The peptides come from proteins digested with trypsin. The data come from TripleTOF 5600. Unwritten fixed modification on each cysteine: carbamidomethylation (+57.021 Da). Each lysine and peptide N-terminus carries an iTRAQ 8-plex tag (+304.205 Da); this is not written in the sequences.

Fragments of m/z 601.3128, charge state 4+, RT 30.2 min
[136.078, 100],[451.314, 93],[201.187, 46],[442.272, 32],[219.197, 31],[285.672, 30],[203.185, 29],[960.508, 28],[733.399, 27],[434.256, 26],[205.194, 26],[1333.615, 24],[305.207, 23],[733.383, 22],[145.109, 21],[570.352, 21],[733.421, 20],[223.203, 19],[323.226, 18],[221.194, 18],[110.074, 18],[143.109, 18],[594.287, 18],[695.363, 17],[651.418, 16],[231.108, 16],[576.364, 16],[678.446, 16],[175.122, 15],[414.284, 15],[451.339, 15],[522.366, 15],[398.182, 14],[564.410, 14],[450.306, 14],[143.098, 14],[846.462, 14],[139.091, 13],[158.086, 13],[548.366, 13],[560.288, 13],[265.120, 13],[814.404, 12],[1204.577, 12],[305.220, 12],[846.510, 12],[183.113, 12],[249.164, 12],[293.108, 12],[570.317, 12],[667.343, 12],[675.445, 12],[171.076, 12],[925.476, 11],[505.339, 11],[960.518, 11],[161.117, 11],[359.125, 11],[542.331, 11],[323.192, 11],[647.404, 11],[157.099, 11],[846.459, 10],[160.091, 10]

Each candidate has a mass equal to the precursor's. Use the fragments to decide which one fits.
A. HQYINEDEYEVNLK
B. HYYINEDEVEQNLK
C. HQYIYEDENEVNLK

A

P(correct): 99%
Ions assigned:
immonium Y: 136.08
b2^2: 285.67
a1: 414.28
b1: 442.27
y1: 451.31
a2: 542.33
y2: 564.41
b7-NH3^2: 594.29
y3: 678.45
b3: 733.40
b4: 846.46
b5: 960.52
b7: 1204.58
b8: 1333.62